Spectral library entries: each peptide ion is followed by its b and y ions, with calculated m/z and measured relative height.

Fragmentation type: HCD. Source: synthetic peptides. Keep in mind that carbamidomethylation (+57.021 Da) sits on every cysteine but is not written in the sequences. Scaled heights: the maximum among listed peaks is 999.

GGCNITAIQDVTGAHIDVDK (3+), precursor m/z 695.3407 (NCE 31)
115.050  144 b2, 147.113  999 y1, 262.140  299 y2, 275.081  491 b3, 361.208  135 y3, 389.124  149 b4,
427.722  68 y8(2+), 476.235  265 y4, 478.246  39 y9(2+), 502.208  238 b5, 527.780  39 y10(2+), 585.293  141 y11(2+),
589.319  244 y5, 603.255  41 b6, 649.323  338 y12(2+), 674.293  68 b7, 705.865  213 y13(2+), 726.378  129 y6,
741.383  183 y14(2+), 748.352  15 b15(2+), 787.377  59 b8, 791.907  286 y15(2+), 797.415  114 y7, 848.449  118 y16(2+),
854.437  324 y8, 905.471  36 y17(2+), 911.941  10 b18(2+), 915.435  6 b9, 955.484  422 y9, 1054.553  102 y10,
1169.580  256 y11, 1297.638  158 y12, 1410.722  17 y13, 1481.759  6 y14

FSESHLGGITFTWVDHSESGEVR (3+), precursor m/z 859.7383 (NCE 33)
175.119  532 y1, 235.108  219 b2, 274.187  647 y2, 450.712  341 y8(2+), 460.251  103 y4, 508.226  213 y9(2+),
547.283  237 y5, 557.760  152 y10(2+), 588.241  441 b5, 650.799  195 y11(2+), 676.326  316 y6, 701.323  564 y12(2+),
701.325  564 b6, 758.347  91 b7, 763.358  730 y7, 774.857  77 y13(2+), 815.368  145 b8, 825.381  164 y14(2+),
900.417  880 y8, 910.434  228 y16(2+), 928.452  160 b9, 938.945  535 y17(2+), 995.487  185 y18(2+), 1015.444  999 y9,
1029.500  142 b10, 1114.512  442 y10, 1176.568  105 b11, 1277.616  122 b12, 1300.592  482 y11, 1401.639  217 y12,
1463.695  91 b13

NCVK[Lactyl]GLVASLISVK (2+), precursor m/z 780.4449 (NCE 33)
147.113  999 y1, 333.213  439 y3, 717.451  425 y7, 816.519  336 y8, 986.624  730 y10, 1186.741  520 y11

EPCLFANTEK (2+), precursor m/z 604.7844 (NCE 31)
147.113  642 y1, 227.103  47 b2, 276.155  146 y2, 377.203  240 y3, 387.133  10 b3, 491.246  336 y4,
491.737  51 y8(2+), 540.263  88 y9(2+), 562.283  900 y5, 647.286  9 b5, 709.352  999 y6, 718.323  12 b6,
822.436  249 y7, 832.366  22 b7, 982.466  229 y8, 1079.519  35 y9